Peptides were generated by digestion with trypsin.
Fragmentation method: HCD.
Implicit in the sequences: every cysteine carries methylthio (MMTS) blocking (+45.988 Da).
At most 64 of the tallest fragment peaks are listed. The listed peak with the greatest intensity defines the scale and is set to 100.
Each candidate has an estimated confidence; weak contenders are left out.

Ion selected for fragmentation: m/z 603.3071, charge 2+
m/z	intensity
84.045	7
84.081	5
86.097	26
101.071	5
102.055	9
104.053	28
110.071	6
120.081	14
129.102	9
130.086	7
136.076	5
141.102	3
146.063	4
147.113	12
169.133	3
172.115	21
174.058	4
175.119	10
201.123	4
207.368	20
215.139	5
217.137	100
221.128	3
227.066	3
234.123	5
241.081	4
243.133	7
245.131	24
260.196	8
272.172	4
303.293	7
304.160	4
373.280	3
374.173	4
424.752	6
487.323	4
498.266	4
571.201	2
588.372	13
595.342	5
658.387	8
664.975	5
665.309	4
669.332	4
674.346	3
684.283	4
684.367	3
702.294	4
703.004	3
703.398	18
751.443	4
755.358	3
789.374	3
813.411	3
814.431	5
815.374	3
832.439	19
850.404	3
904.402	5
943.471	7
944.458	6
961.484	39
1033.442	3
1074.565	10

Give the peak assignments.
147.113 [y1] | 260.196 [y2] | 373.280 [y3] | 487.323 [y4] | 588.372 [y5] | 703.398 [y6] | 832.439 [y7] | 961.484 [y8] | 1074.565 [y9] | 245.131 [b2] | 374.173 [b3] | 129.102 [y1-H2O] | 130.086 [y1-NH3] | 814.431 [y7-H2O] | 943.471 [y8-H2O] | 944.458 [y8-NH3] | 217.137 [a2] | 215.139 [internal LE-CO] | 243.133 [internal LE] | 84.045 [immonium E-H2O] | 84.081 [immonium K-NH3] | 86.097 [immonium L/I] | 102.055 [immonium E] | 104.053 [immonium M]

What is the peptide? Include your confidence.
{"MLEEN[Deamidated]TNILK": 0.99}

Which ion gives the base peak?
The ion at m/z 217.137 is a2, corresponding to the first 2 residues (ML), charge 1+, minus CO.

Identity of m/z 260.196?
You are looking at y2 at m/z 260.196, which corresponds to the last 2 residues (LK), charge 1+.

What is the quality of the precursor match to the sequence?
The error is -1.1 ppm relative to the theoretical m/z of 603.3077.